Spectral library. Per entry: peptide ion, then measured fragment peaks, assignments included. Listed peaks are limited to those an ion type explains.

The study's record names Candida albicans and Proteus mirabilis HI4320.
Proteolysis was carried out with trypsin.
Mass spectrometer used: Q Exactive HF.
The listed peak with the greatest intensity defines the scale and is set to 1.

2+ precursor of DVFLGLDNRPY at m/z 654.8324
mass=120.081, height=1.000 <imm F>
mass=136.076, height=0.113 <imm Y>
mass=171.112, height=0.073 <internal LG>
mass=187.108, height=0.571 <a2+>
mass=215.103, height=0.473 <b2+>
mass=233.165, height=0.182 <internal FL-CO>
mass=261.159, height=0.048 <internal FL>
mass=271.150, height=0.074 <internal NR>
mass=279.133, height=0.113 <y2+>
mass=286.140, height=0.058 <internal GLD>
mass=362.170, height=0.110 <b3+>
mass=549.278, height=0.393 <y4+>
mass=664.304, height=0.099 <y5+>
mass=777.381, height=0.071 <y6+>
mass=834.411, height=0.427 <y7+>
mass=947.491, height=0.163 <y8+>
Confidence in the match: 0.99

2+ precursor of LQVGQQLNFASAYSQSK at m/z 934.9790
mass=120.081, height=0.288 <imm F>
mass=129.103, height=0.194 <y1-H2O+>
mass=136.076, height=0.215 <imm Y>
mass=147.112, height=0.141 <y1+>
mass=159.077, height=0.103 <internal AS>
mass=186.087, height=0.251 <internal GQ>
mass=225.124, height=0.262 <b2-NH3+>
mass=234.146, height=0.179 <y2+>
mass=242.150, height=1.000 <b2+>
mass=285.157, height=0.192 <internal QVG>
mass=314.147, height=0.200 <internal GQQ>
mass=344.190, height=0.121 <y3-H2O+>
mass=345.177, height=0.112 <y3-NH3+>
mass=413.211, height=0.146 <internal QVGQ>
mass=449.236, height=0.343 <y4+>
mass=526.299, height=0.157 <b5+>
mass=612.300, height=0.299 <y5+>
mass=683.338, height=0.156 <y6+>
mass=770.362, height=0.401 <y7+>
mass=841.404, height=0.294 <y8+>
mass=988.469, height=0.217 <y9+>
mass=1102.506, height=0.153 <y10+>
Confidence in the match: 0.99